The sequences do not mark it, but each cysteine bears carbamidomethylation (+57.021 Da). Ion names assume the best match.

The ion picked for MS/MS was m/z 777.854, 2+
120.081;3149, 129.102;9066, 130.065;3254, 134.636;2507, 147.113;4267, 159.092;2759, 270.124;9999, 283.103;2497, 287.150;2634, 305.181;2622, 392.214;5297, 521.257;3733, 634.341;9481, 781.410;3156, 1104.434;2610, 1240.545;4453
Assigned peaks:
147.113: y1
305.181: y3
392.214: y4
521.257: y5
634.341: y6
781.410: y7
129.102: y1-H2O
287.150: a2
120.081: imm(F)
159.092: imm(W)
Assignment: QWNNCAFLESSAK, probability 99%
Molecular formula: C67H99N19O22S
Theoretical neutral mass: 1553.6933 Da
Bond coverage: 6 of 12
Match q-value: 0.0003
Observed mass: 1553.693 Da
Residues whose order the peaks leave open: Q1-A6, S11-A12

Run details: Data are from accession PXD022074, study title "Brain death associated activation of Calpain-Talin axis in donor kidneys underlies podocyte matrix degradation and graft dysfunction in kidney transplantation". Sample from Homo sapiens. Sample details: run type: fraction series; material: kidney cortex biopsy, pooled; fraction: gel slice 20. Protease for the digest: trypsin. Mass spectrometer: Q Exactive HF.